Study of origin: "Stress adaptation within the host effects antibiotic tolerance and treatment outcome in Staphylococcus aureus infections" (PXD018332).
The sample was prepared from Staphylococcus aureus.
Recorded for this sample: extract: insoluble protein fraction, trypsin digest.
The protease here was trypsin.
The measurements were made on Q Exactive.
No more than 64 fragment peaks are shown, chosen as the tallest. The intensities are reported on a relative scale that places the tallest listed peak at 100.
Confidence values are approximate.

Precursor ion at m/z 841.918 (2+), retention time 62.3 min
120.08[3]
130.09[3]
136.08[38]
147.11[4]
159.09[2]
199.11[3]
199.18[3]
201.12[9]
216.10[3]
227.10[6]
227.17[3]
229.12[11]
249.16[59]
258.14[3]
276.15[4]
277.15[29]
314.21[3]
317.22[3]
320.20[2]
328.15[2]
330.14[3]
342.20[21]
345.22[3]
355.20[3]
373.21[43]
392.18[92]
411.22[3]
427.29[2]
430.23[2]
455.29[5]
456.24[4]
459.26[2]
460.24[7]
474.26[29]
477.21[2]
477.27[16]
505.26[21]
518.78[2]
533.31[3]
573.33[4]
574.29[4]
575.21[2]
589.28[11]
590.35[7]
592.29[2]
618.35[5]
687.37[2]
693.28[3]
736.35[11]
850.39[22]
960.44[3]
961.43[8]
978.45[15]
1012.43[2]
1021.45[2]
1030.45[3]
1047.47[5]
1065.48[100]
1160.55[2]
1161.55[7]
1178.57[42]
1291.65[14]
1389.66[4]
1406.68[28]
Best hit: YLDLLSQNFDTPEK (high, 99%)
PTMs: none; Elemental formula: C76H115N17O26; Intensity explained: 91%; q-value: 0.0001; From protein: Fructose-1,6-bisphosphatase class 3 (fbp, Q99RB9); Position in protein: 13-26; Species: Staphylococcus aureus; Precursor neutral mass: 1681.821 Da; Order not fixed by the main ion series: Y1-L2
Explained peaks:
120.08 → immonium F
130.09 → y1-17
136.08 → immonium Y
147.11 → y1
199.11 → internal-TP
199.18 → internal-LL-28
201.12 → internal-LS
216.10 → internal-SQ
227.10 → internal-PE
227.17 → internal-LL
229.12 → internal-LD
249.16 → a2
258.14 → y2-18
276.15 → y2
277.15 → b2
314.21 → internal-LLS
328.15 → internal-TPE
330.14 → internal-SQN
342.20 → internal-LDL
355.20 → y3-18
373.21 → y3
392.18 → b3
455.29 → internal-LDLL
456.24 → y4-18
474.26 → y4
477.21 → internal-SQNF
477.27 → a4
505.26 → b4
589.28 → y5
590.35 → a5
618.35 → b5
687.37 → b6-18
736.35 → y6
850.39 → y7
960.44 → y8-18
978.45 → y8
1047.47 → y9-18
1065.48 → y9
1160.55 → y10-18
1178.57 → y10
1291.65 → y11
1389.66 → b12-18
1406.68 → y12